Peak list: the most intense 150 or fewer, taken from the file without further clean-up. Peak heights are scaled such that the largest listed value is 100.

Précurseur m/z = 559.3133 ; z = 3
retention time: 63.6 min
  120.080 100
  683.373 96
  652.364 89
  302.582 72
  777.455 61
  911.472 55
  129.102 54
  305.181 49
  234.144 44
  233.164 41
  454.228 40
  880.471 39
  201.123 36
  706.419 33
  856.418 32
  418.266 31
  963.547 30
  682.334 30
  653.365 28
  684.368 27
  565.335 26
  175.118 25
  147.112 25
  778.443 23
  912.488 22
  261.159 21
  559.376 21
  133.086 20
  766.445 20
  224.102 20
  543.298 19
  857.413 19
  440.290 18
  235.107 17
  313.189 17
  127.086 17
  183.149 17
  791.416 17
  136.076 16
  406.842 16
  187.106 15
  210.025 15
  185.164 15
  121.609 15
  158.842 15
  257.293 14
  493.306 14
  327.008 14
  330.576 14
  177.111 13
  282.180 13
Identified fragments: y1 +K = 147.112 | y2 +S = 234.144 | y3 +A = 305.181 | y4 +I = 418.266 | y5 +F = 565.335 | y6 +S = 652.364 | y8 +DL = 880.471 | b4 = 440.290 | b7 +AGD = 683.373 | b9 +ID = 911.472 | y1-H2O = 129.102 | y4-NH3^2 = 201.123 | b5-H2O = 493.306 | b8-H2O = 778.443 | int(FI-CO) = 233.164 | int(SF) = 235.107 | int(FI) = 261.159 | int(PIA) = 282.180 | int(PIAGD) = 454.228 | immonium F = 120.080 | y6 iso1 = 653.365
Shortlist:
1. KTPIAGDIDLSFIASK - high
Molecular formula: C76H126N18O24
Monoisotopic mass: 1674.9192 Da
Explained intensity: 56%
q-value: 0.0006
From protein: Cell division control protein 48 (ASPBRDRAFT_59151, A0A1L9U660)
Precursor neutral mass: 1674.918 Da

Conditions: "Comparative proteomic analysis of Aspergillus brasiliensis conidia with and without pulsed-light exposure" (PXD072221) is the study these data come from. This sample is of Aspergillus brasiliensis CBS 101740 origin. The sample: strain: CBS 101740; material: conidia; treatment: untreated control; dose: 0 J/cm2. The protein sample was treated with trypsin for digestion. Spectrometer: Q Exactive HF.